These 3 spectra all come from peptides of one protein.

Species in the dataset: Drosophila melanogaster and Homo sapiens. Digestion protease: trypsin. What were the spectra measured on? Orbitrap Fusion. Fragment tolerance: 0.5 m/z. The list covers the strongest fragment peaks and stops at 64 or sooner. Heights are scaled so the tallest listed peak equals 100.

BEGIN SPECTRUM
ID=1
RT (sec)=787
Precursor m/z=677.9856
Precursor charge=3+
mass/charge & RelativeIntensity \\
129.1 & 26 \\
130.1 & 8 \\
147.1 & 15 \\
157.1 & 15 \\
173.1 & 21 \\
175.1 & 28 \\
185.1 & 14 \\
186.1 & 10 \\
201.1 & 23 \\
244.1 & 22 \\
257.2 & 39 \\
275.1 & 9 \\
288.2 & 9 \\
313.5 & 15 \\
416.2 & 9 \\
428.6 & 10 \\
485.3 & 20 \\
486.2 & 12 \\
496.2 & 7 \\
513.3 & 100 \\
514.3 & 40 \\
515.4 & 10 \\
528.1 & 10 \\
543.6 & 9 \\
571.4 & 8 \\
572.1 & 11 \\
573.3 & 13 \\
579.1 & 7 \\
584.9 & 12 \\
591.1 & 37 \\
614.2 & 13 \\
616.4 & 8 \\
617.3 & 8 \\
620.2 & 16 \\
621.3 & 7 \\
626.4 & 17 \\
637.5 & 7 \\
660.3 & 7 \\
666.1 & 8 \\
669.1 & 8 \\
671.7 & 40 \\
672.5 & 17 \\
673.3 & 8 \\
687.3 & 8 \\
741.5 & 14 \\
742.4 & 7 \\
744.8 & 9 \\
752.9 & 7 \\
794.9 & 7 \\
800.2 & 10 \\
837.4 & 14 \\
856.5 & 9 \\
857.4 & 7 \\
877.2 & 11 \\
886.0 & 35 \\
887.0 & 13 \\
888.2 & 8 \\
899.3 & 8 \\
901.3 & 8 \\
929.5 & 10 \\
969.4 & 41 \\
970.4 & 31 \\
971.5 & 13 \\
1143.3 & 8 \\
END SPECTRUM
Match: SSSPGKDTDADDDDIPLKR
Posterior probability: 0.99
Other contenders: none close
Annotation: 147.1 -> a2; 157.1 -> b2-H2O or y1-H2O; 175.1 -> y1 or b2; 244.1 -> b3-H2O; 257.2 -> y4++; 416.2 -> b5; 513.3 -> y4; 514.3 -> y4 iso1; 591.1 -> y16+++; 620.2 -> y17+++ or b18+++; 626.4 -> y5; 671.7 -> p-H2O+++; 687.3 -> y12++; 741.5 -> y6; 744.8 -> y13++; 837.4 -> y15++; 856.5 -> y7; 886.0 -> y16++; 929.5 -> y17++ or b18++

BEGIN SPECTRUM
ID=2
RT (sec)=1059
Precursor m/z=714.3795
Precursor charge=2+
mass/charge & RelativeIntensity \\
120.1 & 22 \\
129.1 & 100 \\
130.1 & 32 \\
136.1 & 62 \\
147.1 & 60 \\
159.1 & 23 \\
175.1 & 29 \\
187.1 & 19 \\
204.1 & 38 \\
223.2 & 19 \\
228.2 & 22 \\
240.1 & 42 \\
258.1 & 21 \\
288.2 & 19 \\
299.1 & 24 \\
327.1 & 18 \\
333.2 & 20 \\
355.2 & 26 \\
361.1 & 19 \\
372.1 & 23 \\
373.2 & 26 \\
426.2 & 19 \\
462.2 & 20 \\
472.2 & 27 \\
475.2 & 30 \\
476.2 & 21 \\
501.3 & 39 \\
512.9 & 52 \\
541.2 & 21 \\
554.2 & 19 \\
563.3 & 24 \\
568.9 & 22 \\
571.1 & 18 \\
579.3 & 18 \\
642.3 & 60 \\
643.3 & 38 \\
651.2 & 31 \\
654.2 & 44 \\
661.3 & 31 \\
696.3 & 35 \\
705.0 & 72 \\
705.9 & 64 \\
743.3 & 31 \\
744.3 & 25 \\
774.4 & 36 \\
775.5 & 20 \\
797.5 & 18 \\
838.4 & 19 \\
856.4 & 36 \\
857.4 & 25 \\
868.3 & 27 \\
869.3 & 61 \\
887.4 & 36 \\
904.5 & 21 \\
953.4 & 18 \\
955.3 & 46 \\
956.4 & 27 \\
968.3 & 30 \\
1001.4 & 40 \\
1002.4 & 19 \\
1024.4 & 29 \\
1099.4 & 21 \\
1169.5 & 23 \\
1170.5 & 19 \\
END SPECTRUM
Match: GSSATHLLADASLGK
Posterior probability: 0.99
Other contenders: none close
Annotation: 129.1 -> y1-H2O; 147.1 -> y1; 187.1 -> y2-NH3; 204.1 -> y2; 299.1 -> y3-H2O; 475.2 -> y5; 512.9 -> y10++ or b11++; 541.2 -> b6; 563.3 -> y11++; 642.3 -> y13++; 654.2 -> b7; 661.3 -> y7; 705.0 -> p-H2O++; 774.4 -> y8; 775.5 -> y8 iso1; 838.4 -> b9; 887.4 -> y9; 953.4 -> b10; 1024.4 -> b11

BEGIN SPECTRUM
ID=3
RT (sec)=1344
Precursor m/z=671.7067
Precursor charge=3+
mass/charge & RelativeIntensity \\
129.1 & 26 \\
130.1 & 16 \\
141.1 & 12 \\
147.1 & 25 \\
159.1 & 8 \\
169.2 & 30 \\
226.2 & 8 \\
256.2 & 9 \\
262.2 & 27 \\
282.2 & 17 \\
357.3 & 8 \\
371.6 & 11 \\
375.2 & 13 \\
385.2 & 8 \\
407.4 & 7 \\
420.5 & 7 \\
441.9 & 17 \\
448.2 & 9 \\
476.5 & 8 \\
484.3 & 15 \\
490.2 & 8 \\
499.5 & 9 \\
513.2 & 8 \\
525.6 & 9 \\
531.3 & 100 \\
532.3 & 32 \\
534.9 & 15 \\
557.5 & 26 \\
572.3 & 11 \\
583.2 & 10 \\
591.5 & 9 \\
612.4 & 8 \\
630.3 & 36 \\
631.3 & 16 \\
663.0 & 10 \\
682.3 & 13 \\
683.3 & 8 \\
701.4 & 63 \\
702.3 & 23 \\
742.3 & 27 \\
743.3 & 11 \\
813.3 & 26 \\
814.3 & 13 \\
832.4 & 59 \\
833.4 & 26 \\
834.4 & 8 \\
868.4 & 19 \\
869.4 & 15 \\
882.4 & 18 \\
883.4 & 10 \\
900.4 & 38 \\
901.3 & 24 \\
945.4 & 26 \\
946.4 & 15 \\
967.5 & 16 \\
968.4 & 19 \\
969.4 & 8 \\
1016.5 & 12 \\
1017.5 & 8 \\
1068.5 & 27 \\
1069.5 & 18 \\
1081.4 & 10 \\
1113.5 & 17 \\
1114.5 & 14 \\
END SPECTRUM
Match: KPTSSAVAASPALMAVPSSLK
Posterior probability: 0.99
Other contenders: none close
Annotation: 147.1 -> y1; 226.2 -> b2; 371.6 -> b8++; 407.4 -> b9++; 441.9 -> b10-H2O++; 490.2 -> b11-H2O++; 499.5 -> b11++; 513.2 -> y5-H2O; 531.3 -> y5; 532.3 -> y5 iso1; 534.9 -> b12++; 557.5 -> y11++; 572.3 -> b6; 591.5 -> b13++; 612.4 -> y6-H2O; 630.3 -> y6; 631.3 -> y6 iso1; 701.4 -> y7; 702.3 -> y7 iso1; 742.3 -> b8; 743.3 -> b8 iso1; 813.3 -> b9; 832.4 -> y8; 833.4 -> y8 iso1; 868.4 -> b19-H2O++; 882.4 -> b10-H2O; 883.4 -> b10-H2O iso1; 900.4 -> b10; 901.3 -> b10 iso1; 945.4 -> y9; 946.4 -> y9 iso1; 1016.5 -> y10; 1017.5 -> y10 iso1; 1068.5 -> b12; 1069.5 -> b12 iso1; 1113.5 -> y11; 1114.5 -> y11 iso1

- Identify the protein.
  PNUTSDm protein (PNUTS, Q70HU3, Drosophila melanogaster).

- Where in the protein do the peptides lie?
  GSSATHLLADASLGK (244-258), KPTSSAVAASPALMAVPSSLK (510-530), SSSPGKDTDADDDDIPLKR (641-659).

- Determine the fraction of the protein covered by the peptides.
  55 of its 1135 residues (5%).